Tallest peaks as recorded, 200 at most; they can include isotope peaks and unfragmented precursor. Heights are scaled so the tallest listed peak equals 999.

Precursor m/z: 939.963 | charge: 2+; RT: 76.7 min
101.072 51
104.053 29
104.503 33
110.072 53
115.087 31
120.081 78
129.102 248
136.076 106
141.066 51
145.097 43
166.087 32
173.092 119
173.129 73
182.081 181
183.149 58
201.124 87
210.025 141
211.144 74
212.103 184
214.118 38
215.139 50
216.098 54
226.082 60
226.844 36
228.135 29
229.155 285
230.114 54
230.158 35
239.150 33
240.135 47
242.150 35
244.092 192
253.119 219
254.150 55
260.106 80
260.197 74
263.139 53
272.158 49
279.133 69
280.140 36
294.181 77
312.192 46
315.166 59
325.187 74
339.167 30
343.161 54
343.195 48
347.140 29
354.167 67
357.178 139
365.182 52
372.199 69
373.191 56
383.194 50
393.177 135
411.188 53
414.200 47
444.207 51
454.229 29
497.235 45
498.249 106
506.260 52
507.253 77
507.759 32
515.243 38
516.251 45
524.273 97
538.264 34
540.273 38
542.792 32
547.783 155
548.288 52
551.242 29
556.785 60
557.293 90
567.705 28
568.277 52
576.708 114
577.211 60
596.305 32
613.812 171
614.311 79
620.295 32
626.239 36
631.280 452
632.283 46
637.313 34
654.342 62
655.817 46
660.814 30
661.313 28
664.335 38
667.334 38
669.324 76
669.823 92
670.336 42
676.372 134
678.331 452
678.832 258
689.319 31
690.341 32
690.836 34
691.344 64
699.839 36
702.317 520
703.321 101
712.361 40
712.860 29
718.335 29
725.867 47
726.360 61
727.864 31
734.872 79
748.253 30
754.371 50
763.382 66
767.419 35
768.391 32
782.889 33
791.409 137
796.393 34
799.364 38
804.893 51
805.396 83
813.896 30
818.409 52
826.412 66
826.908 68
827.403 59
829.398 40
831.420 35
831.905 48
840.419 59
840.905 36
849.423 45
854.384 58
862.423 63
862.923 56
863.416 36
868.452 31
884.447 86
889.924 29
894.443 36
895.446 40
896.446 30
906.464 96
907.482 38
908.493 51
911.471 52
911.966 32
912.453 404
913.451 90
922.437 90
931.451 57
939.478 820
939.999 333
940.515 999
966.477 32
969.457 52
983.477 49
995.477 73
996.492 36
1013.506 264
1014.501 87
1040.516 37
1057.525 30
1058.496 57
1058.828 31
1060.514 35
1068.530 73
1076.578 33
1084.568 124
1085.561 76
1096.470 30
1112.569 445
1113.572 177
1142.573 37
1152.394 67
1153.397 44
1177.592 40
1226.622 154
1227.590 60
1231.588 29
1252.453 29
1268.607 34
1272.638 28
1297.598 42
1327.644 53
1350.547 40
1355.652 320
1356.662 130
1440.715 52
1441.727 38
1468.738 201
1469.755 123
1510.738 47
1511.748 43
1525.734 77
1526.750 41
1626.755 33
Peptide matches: {"TNRSGDAPLTVNELGTAY": 0.99}
Modifications: none; Chemical formula: C79H127N23O30; Share of listed intensity explained: 50%; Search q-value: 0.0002; Species: Homo sapiens; Observed mass: 1877.911 Da; Residues whose order the peaks leave open: T1-N2, S4-G5
Fragment assignments:
136.08,immonium Y
145.10,int(TA-CO)
173.09,int(TA)
173.13,int(TV-CO)
182.08,y1
183.15,int(PL-CO)
201.12,int(TV)
211.14,int(PL)
212.10,int(GTA-H2O)
214.12,int(VN)
215.14,int(LT)
216.10,b2
226.08,int(NE-H2O)
230.11,int(GTA)
244.09,int(NE)
253.12,y2
254.15,int(LGT-H2O)
272.16,int(LGT)
294.18,int(PLT-H2O)
312.19,int(PLT)
315.17,int(TVN)
339.17,int(NEL-H2O)
343.16,int(VNE)
343.20,int(LGTA)
354.17,y3
357.18,int(NEL)
372.20,b3
393.18,y4-H2O
411.19,y4
414.20,int(NELG)
444.21,int(TVNE)
506.26,y5-H2O
507.25,b10(2+)
507.76,b10(2+)+i
516.25,b5
524.27,y5
547.78,b11-H2O(2+)
548.29,b11-H2O(2+)+i
556.79,b11(2+)
613.81,b12(2+)
614.31,b12(2+)+i
631.28,b6
632.28,b6+i
654.34,int(PLTVNE)
669.32,b13-H2O(2+)
669.82,b13-NH3(2+)
678.33,b13(2+)
678.83,b13(2+)+i
702.32,b7
703.32,b7+i
725.87,b14-H2O(2+)
726.36,b14-NH3(2+)
734.87,b14(2+)
754.37,b15-H2O(2+)
763.38,b15(2+)
799.36,b8
804.89,b16-H2O(2+)
805.40,b16-NH3(2+)
840.42,b17-H2O(2+)
840.91,b17-NH3(2+)
849.42,b17(2+)
894.44,b9-H2O
895.45,b9-H2O+i
896.45,b9-H2O+2i
912.45,b9
913.45,b9+i
931.45,prec-NH3(2+)
1013.51,b10
1014.50,b10+i
1084.57,a11
1112.57,b11
1113.57,b11+i
1226.62,b12
1355.65,b13
1356.66,b13+i
1468.74,b14

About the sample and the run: Source species: Homo sapiens. The sample: material: prefrontal cortex, sarkosyl-insoluble filament extract; clinical group: FTLD-TDP type C; extract: sarkosyl-insoluble, chymotrypsin digest; fraction: 3. Digestion protease: chymotrypsin. For these measurements the instrument was Q Exactive Plus and fragmentation was done by HCD.